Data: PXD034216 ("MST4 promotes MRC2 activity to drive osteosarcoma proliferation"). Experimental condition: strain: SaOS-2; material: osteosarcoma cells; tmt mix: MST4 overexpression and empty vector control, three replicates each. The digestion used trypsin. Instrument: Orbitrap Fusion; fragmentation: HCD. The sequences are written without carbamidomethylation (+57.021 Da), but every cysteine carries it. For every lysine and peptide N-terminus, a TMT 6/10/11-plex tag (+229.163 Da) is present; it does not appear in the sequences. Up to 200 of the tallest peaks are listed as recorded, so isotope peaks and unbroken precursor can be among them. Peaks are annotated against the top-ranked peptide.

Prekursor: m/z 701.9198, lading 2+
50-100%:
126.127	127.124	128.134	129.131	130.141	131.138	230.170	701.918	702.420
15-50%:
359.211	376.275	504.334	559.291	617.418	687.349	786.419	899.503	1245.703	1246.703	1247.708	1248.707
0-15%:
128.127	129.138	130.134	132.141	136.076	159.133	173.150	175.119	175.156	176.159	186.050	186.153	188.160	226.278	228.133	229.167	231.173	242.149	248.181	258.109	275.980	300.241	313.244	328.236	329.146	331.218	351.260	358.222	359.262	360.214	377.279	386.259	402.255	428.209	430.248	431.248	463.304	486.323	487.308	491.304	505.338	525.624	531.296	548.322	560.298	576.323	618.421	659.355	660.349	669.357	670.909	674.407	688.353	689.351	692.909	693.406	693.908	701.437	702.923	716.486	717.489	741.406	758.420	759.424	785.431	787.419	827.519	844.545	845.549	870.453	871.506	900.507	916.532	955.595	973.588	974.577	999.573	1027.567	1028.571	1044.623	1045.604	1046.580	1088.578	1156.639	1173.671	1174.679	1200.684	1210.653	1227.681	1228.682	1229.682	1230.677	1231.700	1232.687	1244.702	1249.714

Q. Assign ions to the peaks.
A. reporter ion at 126.127; reporter ion at 127.124; reporter ion at 128.127; reporter ion at 128.134; reporter ion at 129.131; reporter ion at 129.138; reporter ion at 130.134; reporter ion at 130.141; reporter ion at 131.138; reporter ion M+1 at 132.141; internal QV at 228.133; tag ion at 230.170; tag ion M+1 at 231.173; internal LQ at 242.149; internal EQ at 258.109; internal AEQ at 329.146; a1 at 331.218; b1 at 359.211; b1 M+1 at 360.214; y1 at 376.275; y1 M+1 at 377.279; a2 at 402.255; b2 at 430.248; b2 M+1 at 431.248; y2-H2O at 486.323; y2-NH3 at 487.308; y2 at 504.334; y2 M+1 at 505.338; a3 at 531.296; b3 at 559.291; b3 M+1 at 560.298; y3 at 617.418; y3 M+1 at 618.421; a4 at 659.355; b4 at 687.349; b4 M+1 at 688.353; b4 M+2 at 689.351; prec-H2O²⁺ at 692.909; prec-NH3²⁺ at 693.406; prec-NH3²⁺ M+1 at 693.908; prec²⁺ at 701.918; prec²⁺ M+1 at 702.420; prec²⁺ M+2 at 702.923; y4 at 716.486; y4 M+1 at 717.489; a5 at 758.420; a5 M+1 at 759.424; b5 at 786.419; b5 M+1 at 787.419; y5-NH3 at 827.519; y5 at 844.545; y5 M+1 at 845.549; a6 at 871.506; b6 at 899.503; b6 M+1 at 900.507; y6 at 973.588; a7 at 999.573; b7 at 1027.567; b7 M+1 at 1028.571; y7 at 1044.623

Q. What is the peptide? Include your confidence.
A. EAEQVLQK
Probability: 0.99

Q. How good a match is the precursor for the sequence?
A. Against the calculated m/z of 701.9189, the error is +1.2 ppm.